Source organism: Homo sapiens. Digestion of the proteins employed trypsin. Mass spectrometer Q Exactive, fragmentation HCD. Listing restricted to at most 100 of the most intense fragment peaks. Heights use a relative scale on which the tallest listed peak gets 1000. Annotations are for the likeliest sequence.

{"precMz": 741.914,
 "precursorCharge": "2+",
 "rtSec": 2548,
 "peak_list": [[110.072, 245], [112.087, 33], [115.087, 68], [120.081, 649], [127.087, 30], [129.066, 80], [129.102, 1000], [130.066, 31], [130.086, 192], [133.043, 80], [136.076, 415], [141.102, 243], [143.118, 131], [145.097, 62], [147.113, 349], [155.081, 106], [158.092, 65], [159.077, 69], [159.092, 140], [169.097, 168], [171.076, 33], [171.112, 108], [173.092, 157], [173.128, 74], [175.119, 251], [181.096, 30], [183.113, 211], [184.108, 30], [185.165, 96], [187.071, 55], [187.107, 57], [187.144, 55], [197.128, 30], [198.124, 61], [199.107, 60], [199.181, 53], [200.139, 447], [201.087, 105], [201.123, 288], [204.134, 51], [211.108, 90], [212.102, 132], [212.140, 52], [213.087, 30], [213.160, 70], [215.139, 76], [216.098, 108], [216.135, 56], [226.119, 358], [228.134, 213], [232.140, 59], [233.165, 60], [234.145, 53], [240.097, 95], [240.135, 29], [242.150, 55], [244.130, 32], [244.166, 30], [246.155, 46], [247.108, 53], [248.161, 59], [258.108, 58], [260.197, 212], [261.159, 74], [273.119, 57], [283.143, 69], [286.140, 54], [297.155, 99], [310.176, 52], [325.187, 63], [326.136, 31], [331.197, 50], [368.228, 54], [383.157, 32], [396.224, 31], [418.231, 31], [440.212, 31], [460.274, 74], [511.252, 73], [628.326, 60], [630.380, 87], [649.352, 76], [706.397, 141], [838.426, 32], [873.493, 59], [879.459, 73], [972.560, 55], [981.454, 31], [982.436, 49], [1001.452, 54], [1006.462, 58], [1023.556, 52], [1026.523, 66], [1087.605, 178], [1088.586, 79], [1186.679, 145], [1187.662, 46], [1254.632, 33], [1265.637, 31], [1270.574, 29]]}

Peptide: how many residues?
Its length is 14 residues.

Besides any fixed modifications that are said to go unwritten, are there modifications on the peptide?
No reportable modification.

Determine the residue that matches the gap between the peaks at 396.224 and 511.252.
Taking the difference yields 115.028, in agreement with aspartate (D), residue mass 115.027.

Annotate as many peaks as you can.
147.113 is y1 +K; 260.197 is y2 +L; 460.274 is y4 +AE; 630.380 is y6 +AV; 873.493 is y8 +DK; 972.560 is y9 +V; 1087.605 is y10 +D; 1186.679 is y11 +V; 706.397 is y13 2+ +PQ; 169.097 is b2 +AP; 297.155 is b3 +Q; 396.224 is b4 +V; 511.252 is b5 +D; 1023.556 is b10; 129.102 is y1-H2O; 130.086 is y1-NH3; 649.352 is y12-NH3 2+; 141.102 is a2; 368.228 is a4; 242.150 is AVA internal; 325.187 is PQV internal; 440.212 is PQVD internal

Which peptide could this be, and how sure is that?
APQVDVDKAVAELK
ID confidence: secure
Also possible: none close

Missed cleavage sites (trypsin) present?
1 left uncut: after K8.

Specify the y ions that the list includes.
y1, y2, y4, y6, y8, y9, y10, y11 and y13.

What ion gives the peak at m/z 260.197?
The identity of the m/z 260.197 peak is y2: the last 2 residues (LK), charge 1+.